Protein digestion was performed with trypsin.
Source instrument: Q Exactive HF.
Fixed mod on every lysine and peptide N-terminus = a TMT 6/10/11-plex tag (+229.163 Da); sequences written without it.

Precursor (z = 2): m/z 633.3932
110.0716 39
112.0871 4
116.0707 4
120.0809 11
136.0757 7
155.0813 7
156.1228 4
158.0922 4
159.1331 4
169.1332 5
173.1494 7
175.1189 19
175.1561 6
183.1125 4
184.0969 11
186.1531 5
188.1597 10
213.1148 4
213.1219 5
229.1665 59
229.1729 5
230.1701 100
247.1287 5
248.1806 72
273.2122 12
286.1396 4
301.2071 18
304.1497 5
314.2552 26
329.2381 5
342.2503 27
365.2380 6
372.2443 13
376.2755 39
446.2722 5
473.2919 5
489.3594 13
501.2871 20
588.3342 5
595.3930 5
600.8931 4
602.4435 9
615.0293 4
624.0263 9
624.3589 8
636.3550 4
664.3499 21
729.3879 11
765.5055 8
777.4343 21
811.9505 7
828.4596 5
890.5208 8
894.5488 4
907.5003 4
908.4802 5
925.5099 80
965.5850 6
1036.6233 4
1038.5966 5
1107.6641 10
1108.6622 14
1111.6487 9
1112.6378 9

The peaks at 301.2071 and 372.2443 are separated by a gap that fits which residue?
gap=71.0372; residue=alanine (A); residue mass=71.0371

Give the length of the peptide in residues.
Length: 7 residues.

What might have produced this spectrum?
AAEYLIK, 99%

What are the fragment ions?
Imm-Y at 136.0757; cleaved tag at 230.1701; a(1) at 273.2122; b(1) at 301.2071; b(2) at 372.2443; y(1) at 376.2755; a(3) at 473.2919; y(2) at 489.3594; b(3) at 501.2871; y(3) at 602.4435; a(4) at 636.3550; b(4) at 664.3499; y(4) at 765.5055; b(5) at 777.4343; b(6) at 890.5208; y(5) at 894.5488; y(6) at 965.5850
Probable co-eluting peptide: IPVGPETLGR (2+), giving y(1) at 175.1189; y(4) at 446.2722; y(7) at 729.3879; y(8) at 828.4596; y(9) at 925.5099; b(8) at 1036.6233